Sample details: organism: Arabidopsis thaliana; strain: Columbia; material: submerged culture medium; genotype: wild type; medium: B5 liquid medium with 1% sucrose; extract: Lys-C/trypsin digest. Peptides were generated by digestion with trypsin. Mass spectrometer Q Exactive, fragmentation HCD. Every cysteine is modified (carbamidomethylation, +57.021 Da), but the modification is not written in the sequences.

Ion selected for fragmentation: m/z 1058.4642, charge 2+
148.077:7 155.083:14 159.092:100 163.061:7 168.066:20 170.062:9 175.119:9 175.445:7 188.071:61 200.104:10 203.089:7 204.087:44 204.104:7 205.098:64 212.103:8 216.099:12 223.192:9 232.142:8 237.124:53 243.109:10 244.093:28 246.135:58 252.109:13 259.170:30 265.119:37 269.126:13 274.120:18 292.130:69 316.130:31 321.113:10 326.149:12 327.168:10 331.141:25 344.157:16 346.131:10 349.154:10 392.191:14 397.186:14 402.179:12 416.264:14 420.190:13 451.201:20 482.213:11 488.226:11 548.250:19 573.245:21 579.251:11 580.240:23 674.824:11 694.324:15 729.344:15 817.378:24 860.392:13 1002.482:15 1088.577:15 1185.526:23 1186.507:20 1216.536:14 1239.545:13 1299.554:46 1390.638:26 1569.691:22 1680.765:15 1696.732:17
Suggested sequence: TYWEFSSFHNPTAGAAGSW
Match probability: 99%
Modified residues: none
Chemical formula: C99H126N24O29
Monoisotopic mass: 2114.9123 Da
Mass error: +0.8 ppm
Share of listed intensity explained: 47%
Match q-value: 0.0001
Source protein: Proteasome subunit beta type-4 (PBG1, Q7DLR9)
Position in protein: 228-246
Neutral mass: 2114.914 Da
Stretches of unproven order: T1-Y2, F5-N10, P11-A13, G14-A15
Fragment assignments: 205.10 [y(1)], 292.13 [y(2)], 349.15 [y(3)], 420.19 [y(4)], 548.25 [y(6)], 817.38 [y(9)], 265.12 [b(2)], 451.20 [b(3)], 580.24 [b(4)], 1299.55 [b(10)], 1696.73 [b(15)], 274.12 [y(2)-H2O], 331.14 [y(3)-H2O], 402.18 [y(4)-H2O], 237.12 [a(2)], 200.10 [int(AGA)], 212.10 [int(NP)], 216.10 [int(AGS)], 252.11 [int(HN)], 316.13 [int(WE)], 327.17 [int(PTAG)], 159.09 [imm W]